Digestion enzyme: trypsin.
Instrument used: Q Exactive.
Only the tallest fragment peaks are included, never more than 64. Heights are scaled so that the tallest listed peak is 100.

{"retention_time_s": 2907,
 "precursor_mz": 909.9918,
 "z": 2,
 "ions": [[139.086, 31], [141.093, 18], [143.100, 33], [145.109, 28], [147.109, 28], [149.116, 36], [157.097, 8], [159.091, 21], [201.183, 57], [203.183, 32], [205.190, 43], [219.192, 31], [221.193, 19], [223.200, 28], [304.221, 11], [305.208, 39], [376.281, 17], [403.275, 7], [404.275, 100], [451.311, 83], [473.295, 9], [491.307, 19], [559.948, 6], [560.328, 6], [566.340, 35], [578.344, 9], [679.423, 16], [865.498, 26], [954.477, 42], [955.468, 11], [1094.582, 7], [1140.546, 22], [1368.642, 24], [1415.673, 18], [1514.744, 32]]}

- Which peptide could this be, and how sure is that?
  (itraq8)-VSSFNDWIDK(itraq8) (99%)

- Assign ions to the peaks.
  m/z 451.311: y1
m/z 566.340: y2
m/z 679.423: y3
m/z 865.498: y4
m/z 1094.582: y6
m/z 1415.673: y9
m/z 404.275: b1
m/z 491.307: b2
m/z 578.344: b3
m/z 954.477: b6
m/z 1140.546: b7
m/z 1368.642: b9
m/z 473.295: b2-18
m/z 560.328: b3-18
m/z 376.281: a1
m/z 159.091: immonium W
m/z 305.208: intact tag

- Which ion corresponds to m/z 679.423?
  Identity of m/z 679.423: y3 - the last 3 residues (IDK), charge 1+.

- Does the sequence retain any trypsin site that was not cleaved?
  None.